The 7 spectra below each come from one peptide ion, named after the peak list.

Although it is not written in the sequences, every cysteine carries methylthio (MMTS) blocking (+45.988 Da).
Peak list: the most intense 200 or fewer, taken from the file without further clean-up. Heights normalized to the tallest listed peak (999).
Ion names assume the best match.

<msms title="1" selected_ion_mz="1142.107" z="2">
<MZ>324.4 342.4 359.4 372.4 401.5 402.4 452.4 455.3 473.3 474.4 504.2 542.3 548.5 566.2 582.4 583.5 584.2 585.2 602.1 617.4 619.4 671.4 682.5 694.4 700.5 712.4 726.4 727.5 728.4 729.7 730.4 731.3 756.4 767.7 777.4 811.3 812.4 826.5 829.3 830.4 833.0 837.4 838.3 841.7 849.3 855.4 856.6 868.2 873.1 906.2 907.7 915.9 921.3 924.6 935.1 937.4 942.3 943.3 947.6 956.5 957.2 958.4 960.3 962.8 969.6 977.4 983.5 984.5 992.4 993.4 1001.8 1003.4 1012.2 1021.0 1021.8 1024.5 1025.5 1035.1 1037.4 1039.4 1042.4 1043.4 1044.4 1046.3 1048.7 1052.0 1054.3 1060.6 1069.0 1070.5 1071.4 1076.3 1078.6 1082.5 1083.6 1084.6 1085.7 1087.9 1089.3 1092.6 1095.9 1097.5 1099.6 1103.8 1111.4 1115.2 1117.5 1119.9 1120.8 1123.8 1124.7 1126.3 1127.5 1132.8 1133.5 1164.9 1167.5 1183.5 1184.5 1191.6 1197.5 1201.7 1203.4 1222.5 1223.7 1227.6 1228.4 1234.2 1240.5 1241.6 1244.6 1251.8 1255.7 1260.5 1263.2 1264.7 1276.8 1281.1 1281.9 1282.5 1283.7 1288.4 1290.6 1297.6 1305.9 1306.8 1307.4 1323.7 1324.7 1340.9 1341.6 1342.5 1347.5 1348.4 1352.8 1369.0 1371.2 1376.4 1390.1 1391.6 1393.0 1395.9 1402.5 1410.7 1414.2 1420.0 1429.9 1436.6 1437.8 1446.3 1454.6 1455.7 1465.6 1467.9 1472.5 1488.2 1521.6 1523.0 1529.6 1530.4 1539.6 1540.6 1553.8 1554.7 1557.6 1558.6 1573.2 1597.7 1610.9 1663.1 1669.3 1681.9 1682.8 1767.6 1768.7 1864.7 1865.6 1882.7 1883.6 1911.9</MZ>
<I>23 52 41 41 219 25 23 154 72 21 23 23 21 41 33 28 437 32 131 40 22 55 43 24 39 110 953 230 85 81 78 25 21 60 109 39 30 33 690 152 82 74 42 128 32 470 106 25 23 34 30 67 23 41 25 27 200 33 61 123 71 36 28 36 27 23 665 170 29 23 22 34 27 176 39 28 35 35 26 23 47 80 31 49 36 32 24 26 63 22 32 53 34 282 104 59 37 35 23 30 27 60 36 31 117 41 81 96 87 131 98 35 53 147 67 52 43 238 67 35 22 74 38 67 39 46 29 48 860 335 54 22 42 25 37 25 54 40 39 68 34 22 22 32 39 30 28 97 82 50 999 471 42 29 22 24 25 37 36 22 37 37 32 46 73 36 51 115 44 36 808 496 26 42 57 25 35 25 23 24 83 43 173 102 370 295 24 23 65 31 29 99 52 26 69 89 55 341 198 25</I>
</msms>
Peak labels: 584.2 (b5-H2O) | 585.2 (b5-H2O M+1) | 602.1 (b5) | 726.4 (y6) | 727.5 (y6 M+1) | 777.4 (y14(2+)) | 811.3 (b7-H2O) | 829.3 (b7) | 830.4 (b7 M+1) | 837.4 (y7-H2O) | 841.7 (y15(2+)) | 855.4 (y7) | 856.6 (y7 M+1) | 942.3 (b8) | 943.3 (b8 M+1) | 956.5 (y17(2+)) | 983.5 (y8) | 984.5 (y8 M+1) | 1021.0 (y18(2+)) | 1043.4 (b9) | 1044.4 (b9 M+1) | 1082.5 (y9) | 1083.6 (y9 M+1) | 1132.8 (p-H2O(2+)) | 1183.5 (y10) | 1222.5 (y11-H2O) | 1223.7 (y11-H2O M+1) | 1240.5 (y11) | 1241.6 (y11 M+1) | 1282.5 (b12-H2O) | 1283.7 (b12-H2O M+1) | 1323.7 (y12-H2O) | 1324.7 (y12-H2O M+1) | 1341.6 (y12) | 1342.5 (y12 M+1) | 1410.7 (b13-H2O) | 1436.6 (y13-H2O) | 1454.6 (y13) | 1455.7 (y13 M+1) | 1539.6 (b14-H2O) | 1553.8 (y14) | 1554.7 (y14 M+1) | 1557.6 (b14) | 1558.6 (b14 M+1) | 1681.9 (y15) | 1682.8 (y15 M+1) | 1864.7 (b17-H2O) | 1865.6 (b17-H2O M+1) | 1882.7 (b17) | 1883.6 (b17 M+1) | 1911.9 (y17)
Top hit: [+42.0106]-AEETEQVITGTVKEPLDLLR - confident
Matched intensity: 66%; From protein: U6 snRNA-associated Sm-like protein LSm3 (LSM3, A0A9P0CDB6); Neutral mass: 2282.199 Da; Order not shown by the fragments: A1-E2, T4-E5, P15-D17, L18-R20

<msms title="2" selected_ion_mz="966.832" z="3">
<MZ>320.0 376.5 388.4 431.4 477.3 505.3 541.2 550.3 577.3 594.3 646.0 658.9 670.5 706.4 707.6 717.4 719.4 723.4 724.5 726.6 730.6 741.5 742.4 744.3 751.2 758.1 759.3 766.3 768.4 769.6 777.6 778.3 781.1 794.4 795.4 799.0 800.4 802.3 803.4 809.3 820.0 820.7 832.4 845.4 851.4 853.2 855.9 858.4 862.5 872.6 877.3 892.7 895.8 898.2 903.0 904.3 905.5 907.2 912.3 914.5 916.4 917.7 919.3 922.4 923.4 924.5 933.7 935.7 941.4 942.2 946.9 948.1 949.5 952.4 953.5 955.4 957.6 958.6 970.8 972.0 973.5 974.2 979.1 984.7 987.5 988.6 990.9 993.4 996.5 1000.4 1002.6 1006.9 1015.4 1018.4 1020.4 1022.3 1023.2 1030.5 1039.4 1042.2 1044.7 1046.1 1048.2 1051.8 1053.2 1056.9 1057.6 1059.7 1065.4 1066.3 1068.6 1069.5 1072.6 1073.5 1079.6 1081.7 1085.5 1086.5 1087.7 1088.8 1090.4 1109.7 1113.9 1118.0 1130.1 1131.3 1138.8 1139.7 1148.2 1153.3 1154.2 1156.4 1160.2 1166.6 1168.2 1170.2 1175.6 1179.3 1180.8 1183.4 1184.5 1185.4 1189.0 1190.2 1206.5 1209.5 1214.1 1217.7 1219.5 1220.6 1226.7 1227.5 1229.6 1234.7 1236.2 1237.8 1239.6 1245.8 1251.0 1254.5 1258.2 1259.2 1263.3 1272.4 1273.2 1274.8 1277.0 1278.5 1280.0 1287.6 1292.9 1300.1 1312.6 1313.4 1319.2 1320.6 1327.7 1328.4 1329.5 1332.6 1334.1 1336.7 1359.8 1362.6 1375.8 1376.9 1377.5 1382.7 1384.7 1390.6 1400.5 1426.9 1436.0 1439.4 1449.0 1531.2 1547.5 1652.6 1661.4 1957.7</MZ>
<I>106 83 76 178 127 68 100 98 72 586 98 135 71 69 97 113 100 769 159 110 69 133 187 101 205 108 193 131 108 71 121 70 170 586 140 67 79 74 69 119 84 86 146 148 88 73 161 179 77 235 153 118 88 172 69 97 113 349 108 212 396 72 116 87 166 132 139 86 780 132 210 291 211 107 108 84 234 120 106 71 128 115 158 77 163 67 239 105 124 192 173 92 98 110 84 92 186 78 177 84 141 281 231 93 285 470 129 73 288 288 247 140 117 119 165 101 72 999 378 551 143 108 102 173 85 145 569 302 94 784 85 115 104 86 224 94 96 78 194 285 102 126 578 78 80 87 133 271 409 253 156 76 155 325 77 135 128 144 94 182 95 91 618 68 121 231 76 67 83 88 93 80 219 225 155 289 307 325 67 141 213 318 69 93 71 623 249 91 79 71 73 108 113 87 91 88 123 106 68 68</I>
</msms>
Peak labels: 431.4 (y4) | 541.2 (b5) | 577.3 (y5-NH3) | 594.3 (y5) | 706.4 (y6-NH3) | 723.4 (y6) | 724.5 (y6 M+1) | 794.4 (y7) | 795.4 (y7 M+1) | 858.4 (b16(2+)) | 907.2 (y16(2+)) | 916.4 (b8) | 923.4 (y8-H2O or b17(2+)) | 941.4 (y8) | 987.5 (b9) | 988.6 (b9 M+1) | 1053.2 (b19(2+)) | 1086.5 (b10) | 1087.7 (b10 M+1) | 1088.8 (b20(2+)) | 1153.3 (b21(2+)) | 1183.4 (y10) | 1184.5 (y10 M+1) | 1234.7 (b22(2+)) | 1263.3 (b23(2+)) | 1280.0 (y23(2+)) | 1287.6 (b12) | 1312.6 (y11) | 1313.4 (y11 M+1) | 1336.7 (y24(2+)) | 1376.9 (b25(2+))
Top hit: LLISNLDFAVSNADIEELFAEYGNLK - probable
Matched intensity: 31%; From protein: RRM domain-containing protein (BEMITA_LOCUS9183, A0A9P0AG48); Neutral mass: 2897.474 Da; Order not shown by the fragments: S4-N5, L6-F8, S11-N12, A13-I15, E17-L18, N24-L25

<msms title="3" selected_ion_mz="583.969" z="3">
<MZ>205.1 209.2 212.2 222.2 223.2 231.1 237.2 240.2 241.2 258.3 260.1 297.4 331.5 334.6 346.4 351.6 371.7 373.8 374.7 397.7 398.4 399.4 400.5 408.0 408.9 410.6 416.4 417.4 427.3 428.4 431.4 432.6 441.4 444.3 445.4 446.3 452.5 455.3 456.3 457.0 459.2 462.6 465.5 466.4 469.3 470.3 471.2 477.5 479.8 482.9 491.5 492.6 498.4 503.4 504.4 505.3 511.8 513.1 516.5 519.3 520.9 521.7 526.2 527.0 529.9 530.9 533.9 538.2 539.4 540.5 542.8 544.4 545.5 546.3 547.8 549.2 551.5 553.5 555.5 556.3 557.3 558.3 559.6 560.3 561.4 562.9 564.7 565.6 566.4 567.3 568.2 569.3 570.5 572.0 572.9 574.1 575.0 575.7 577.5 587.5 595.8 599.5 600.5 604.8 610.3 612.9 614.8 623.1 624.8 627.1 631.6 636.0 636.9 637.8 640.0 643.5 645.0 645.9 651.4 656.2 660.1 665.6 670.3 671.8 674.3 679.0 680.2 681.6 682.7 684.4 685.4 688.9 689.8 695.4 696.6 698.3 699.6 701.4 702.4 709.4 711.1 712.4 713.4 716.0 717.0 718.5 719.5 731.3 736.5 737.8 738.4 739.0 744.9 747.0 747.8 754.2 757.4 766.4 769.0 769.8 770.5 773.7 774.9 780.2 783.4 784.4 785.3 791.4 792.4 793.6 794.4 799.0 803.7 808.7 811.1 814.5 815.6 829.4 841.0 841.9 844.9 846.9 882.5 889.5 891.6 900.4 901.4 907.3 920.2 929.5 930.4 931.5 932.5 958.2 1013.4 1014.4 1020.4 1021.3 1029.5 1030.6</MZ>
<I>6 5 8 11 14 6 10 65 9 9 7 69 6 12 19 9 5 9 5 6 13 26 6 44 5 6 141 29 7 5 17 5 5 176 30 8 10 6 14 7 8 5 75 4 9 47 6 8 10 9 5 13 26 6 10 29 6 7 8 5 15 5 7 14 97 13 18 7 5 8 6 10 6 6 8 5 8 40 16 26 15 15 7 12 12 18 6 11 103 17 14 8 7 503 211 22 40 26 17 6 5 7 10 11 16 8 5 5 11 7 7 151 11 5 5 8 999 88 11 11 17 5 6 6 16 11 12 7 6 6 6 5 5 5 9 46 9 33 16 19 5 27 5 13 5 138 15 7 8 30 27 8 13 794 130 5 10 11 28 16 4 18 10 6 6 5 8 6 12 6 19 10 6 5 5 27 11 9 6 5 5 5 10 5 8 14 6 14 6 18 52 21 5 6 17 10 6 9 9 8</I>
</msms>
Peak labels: 240.2 (b2-H2O) | 408.0 (y7(2+)) | 444.3 (y4) | 445.4 (y4 M+1) | 465.5 (y8(2+)) | 498.4 (y13(3+)) | 529.9 (y9(2+)) | 556.3 (y5-NH3) | 574.1 (b5-NH3) | 636.0 (y11-H2O(2+)) | 645.0 (y11(2+)) | 701.4 (y6) | 702.4 (y6 M+1) | 718.5 (y12(2+)) | 747.0 (y13(2+)) | 814.5 (y7) | 815.6 (y7 M+1)
Top hit: EQGFETEDIKEIALK - confident
Matched intensity: 46%; From protein: Adenosine kinase (BEMITA_LOCUS7970, A0A9P0G433); Neutral mass: 1748.885 Da; Order not shown by the fragments: E1-Q2, E5-T6, K10-E11, I12-K15

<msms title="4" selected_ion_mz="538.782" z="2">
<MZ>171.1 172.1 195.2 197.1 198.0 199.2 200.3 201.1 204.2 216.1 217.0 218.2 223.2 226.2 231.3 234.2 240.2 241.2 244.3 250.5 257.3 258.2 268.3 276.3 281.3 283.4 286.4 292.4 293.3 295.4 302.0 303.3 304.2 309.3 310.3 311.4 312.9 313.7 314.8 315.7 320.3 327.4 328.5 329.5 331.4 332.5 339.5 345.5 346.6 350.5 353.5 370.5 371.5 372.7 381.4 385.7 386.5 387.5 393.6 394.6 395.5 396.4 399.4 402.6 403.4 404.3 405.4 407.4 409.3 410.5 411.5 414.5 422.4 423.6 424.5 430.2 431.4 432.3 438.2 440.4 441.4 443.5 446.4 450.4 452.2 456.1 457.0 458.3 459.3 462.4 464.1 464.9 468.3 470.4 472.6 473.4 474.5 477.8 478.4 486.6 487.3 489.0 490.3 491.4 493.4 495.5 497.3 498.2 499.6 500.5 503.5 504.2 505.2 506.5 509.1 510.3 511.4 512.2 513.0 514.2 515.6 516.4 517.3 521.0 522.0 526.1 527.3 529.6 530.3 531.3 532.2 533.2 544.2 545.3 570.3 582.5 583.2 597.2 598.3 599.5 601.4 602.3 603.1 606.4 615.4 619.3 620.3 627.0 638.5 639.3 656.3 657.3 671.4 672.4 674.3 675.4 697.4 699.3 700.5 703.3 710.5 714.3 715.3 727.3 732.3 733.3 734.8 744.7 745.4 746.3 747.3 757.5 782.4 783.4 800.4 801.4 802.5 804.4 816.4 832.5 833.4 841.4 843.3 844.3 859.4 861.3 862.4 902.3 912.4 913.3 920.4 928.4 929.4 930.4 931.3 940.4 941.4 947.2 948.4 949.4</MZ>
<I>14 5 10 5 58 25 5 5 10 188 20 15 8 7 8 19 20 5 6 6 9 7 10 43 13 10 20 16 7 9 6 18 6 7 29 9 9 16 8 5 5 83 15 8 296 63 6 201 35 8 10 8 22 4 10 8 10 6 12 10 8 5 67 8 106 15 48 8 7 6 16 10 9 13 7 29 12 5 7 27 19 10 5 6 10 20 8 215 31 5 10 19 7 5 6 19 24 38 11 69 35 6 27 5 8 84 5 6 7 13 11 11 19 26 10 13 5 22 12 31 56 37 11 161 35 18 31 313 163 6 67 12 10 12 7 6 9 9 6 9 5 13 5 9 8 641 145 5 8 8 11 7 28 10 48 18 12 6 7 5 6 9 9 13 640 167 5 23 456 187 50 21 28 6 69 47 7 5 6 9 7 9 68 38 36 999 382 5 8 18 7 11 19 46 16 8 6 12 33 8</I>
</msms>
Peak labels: 198.0 (b2-H2O) | 216.1 (b2) | 345.5 (b3) | 403.4 (y4) | 404.3 (y4 M+1) | 458.3 (b4) | 459.3 (b4 M+1) | 495.5 (y9(2+)) | 514.2 (y5-H2O) | 527.3 (b5-H2O) | 529.6 (p-H2O(2+)) | 532.2 (y5) | 533.2 (y5 M+1) | 619.3 (y6) | 620.3 (y6 M+1) | 674.3 (b6) | 675.4 (b6 M+1) | 732.3 (y7) | 733.3 (y7 M+1) | 745.4 (b7) | 746.3 (b7 M+1) | 859.4 (b8) | 861.3 (y8) | 862.4 (y8 M+1) | 930.4 (b9) | 931.3 (b9 M+1)
Top hit: SKEISEANAK - confident
Matched intensity: 62%; Neutral mass: 1075.549 Da; Order not shown by the fragments: none

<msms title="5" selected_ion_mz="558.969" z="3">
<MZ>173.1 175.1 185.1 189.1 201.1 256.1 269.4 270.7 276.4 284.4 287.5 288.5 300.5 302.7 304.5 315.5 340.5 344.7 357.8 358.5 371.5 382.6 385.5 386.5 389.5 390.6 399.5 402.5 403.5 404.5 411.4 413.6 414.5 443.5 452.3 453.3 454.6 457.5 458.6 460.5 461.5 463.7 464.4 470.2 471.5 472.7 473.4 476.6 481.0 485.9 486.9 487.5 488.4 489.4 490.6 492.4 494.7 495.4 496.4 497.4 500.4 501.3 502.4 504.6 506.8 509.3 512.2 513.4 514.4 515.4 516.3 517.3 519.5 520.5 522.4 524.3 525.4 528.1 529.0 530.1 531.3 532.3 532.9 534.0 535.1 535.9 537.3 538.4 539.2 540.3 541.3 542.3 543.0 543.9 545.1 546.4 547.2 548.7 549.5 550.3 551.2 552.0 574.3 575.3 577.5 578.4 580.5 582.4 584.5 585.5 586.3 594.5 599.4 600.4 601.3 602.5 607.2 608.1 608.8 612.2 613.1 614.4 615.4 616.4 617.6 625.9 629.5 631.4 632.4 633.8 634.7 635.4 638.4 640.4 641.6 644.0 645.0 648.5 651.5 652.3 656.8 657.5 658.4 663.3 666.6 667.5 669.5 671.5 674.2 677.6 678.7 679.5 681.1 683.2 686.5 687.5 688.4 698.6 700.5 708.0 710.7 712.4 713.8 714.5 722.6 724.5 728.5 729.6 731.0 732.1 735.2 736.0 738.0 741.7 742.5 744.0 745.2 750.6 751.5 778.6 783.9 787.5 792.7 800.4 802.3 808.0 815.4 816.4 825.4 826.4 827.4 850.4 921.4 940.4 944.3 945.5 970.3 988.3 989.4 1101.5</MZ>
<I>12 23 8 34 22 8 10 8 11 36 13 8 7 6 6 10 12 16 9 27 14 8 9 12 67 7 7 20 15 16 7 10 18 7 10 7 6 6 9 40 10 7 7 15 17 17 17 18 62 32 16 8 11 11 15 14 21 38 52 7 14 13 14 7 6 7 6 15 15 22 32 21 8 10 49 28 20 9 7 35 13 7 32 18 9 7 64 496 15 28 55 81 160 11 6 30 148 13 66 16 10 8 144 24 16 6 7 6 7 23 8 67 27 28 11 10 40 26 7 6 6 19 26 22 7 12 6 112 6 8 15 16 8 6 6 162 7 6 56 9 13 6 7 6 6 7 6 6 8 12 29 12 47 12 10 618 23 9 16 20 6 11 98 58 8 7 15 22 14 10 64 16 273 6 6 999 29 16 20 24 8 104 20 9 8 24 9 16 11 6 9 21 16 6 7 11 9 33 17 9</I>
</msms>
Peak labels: 175.1 (y1) | 189.1 (b2) | 460.5 (y4) | 461.5 (y4 M+1) | 530.1 (y9(2+)) | 542.3 (b10-H2O(2+)) | 574.3 (y5) | 575.3 (y5 M+1) | 594.5 (y10(2+)) | 644.0 (y11(2+) or b12(2+)) | 687.5 (y6) | 688.4 (y6 M+1) | 744.0 (y13(2+)) | 787.5 (y14(2+))
Top hit: TSLSVEHAYINALTR - probable
Matched intensity: 36%; Neutral mass: 1673.885 Da; Order not shown by the fragments: L3-V5, H7-Y9, A12-T14

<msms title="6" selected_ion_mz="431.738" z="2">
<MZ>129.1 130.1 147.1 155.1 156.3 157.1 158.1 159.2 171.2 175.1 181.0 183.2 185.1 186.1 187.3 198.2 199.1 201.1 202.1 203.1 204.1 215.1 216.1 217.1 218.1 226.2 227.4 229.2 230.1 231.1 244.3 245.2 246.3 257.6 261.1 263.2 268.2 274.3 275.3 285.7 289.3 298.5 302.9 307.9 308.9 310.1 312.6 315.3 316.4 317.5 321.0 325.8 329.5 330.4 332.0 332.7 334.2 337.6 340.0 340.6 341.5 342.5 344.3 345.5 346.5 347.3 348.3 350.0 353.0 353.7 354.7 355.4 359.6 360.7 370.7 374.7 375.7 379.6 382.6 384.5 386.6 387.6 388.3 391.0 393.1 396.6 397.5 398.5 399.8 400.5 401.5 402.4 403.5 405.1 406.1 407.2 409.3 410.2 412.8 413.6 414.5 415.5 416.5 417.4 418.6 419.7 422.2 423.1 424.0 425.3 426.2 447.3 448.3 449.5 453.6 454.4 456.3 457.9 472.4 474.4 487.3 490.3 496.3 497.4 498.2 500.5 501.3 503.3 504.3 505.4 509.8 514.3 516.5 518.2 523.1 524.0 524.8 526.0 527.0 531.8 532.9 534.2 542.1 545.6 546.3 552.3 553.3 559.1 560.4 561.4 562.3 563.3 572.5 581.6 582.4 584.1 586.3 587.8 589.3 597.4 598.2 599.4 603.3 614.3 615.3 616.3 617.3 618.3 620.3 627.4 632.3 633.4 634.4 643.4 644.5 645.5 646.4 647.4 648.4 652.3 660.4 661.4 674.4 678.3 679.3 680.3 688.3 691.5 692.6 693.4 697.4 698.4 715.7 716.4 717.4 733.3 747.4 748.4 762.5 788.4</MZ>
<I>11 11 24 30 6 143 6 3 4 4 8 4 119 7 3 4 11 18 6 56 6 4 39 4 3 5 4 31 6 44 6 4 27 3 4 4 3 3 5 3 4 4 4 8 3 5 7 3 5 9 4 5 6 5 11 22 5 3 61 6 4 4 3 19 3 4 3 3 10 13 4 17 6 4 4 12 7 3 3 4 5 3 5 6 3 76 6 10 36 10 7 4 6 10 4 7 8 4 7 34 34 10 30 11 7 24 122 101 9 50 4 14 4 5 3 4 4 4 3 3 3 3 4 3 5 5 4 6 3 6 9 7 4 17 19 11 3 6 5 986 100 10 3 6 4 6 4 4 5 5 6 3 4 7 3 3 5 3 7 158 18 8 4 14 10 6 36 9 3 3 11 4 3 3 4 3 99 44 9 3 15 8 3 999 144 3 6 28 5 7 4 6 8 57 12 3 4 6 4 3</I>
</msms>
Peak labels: 147.1 (y1) | 157.1 (a2) | 185.1 (b2) | 229.2 (y2-NH3) | 246.3 (y2) | 617.3 (b6) | 618.3 (b6 M+1) | 678.3 (y6) | 679.3 (y6 M+1) | 716.4 (b7) | 717.4 (b7 M+1)
Top hit: AIM[+15.9949]DAVVK - confident
Matched intensity: 34%; From protein: Phosphoglycerate kinase (BEMITA_LOCUS3246, A0A7S5HFZ0); Neutral mass: 861.461 Da; Order not shown by the fragments: A1-I2, M3-V6

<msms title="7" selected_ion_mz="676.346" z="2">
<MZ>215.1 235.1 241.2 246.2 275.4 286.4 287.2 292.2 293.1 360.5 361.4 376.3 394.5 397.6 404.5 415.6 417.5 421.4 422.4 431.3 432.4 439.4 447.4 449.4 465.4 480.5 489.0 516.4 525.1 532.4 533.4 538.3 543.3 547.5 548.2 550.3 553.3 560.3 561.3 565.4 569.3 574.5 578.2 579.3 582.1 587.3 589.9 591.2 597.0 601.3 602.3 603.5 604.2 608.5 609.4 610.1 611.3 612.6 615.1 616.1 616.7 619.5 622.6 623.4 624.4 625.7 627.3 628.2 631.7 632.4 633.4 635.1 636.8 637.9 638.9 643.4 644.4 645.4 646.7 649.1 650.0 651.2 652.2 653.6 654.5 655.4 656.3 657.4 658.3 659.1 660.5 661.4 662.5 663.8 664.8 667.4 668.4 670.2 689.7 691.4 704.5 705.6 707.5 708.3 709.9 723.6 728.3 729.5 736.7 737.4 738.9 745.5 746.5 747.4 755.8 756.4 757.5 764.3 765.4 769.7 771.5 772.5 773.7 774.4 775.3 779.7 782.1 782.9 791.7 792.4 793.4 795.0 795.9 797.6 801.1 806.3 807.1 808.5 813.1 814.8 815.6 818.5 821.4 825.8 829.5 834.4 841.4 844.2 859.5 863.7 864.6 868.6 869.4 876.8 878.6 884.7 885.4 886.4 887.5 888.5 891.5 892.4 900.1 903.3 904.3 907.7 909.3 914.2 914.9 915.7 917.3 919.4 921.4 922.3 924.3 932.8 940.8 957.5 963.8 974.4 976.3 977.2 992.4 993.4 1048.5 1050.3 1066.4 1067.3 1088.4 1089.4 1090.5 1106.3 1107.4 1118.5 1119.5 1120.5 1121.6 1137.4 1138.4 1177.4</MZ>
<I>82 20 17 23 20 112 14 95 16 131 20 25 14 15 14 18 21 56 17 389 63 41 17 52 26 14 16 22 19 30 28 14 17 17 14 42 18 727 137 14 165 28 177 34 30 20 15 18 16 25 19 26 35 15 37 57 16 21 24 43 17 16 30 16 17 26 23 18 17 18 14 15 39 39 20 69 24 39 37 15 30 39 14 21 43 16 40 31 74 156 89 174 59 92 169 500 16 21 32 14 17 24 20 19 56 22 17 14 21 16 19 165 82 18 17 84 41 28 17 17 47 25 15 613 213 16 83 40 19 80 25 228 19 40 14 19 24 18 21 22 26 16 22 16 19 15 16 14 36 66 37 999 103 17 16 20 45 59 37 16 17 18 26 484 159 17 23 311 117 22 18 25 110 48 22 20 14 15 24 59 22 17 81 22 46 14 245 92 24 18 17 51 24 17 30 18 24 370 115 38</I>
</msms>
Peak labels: 215.1 (b2) | 246.2 (y2) | 286.4 (b3) | 431.3 (y4) | 432.4 (y4 M+1) | 550.3 (a5) | 560.3 (y5) | 561.3 (y5 M+1) | 569.3 (y10(2+)) | 578.2 (b5) | 579.3 (b5 M+1) | 656.3 (y6-NH3) | 661.4 (b6-H2O) | 662.5 (b6-H2O M+1) | 667.4 (p-H2O(2+)) | 756.4 (y7-H2O) | 774.4 (y7) | 775.3 (y7 M+1) | 792.4 (b7) | 793.4 (b7 M+1) | 885.4 (y8-H2O) | 903.3 (y8) | 904.3 (y8 M+1) | 921.4 (b8) | 922.3 (b8 M+1) | 974.4 (b9-H2O) | 992.4 (b9) | 993.4 (b9 M+1) | 1048.5 (y9-H2O) | 1066.4 (y9) | 1067.3 (y9 M+1) | 1088.4 (b10-H2O) | 1119.5 (y10-H2O) | 1120.5 (y10-H2O M+1) | 1137.4 (y10) | 1138.4 (y10 M+1) | 1177.4 (b11)
Top hit: TLAYETLEANAR - confident
Matched intensity: 47%; From protein: Glucosamine-6-phosphate isomerase (BEMITA_LOCUS5324, A0A9P0A5N0); Neutral mass: 1350.677 Da; Order not shown by the fragments: T1-L2, T6-L7

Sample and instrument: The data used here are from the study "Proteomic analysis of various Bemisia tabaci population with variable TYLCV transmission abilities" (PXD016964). Organism(s): Bemisia tabaci. Digestion of the proteins employed trypsin. The instrument in this experiment was LTQ Orbitrap Velos. Low-resolution MS/MS; allow 0.5 m/z on fragment masses.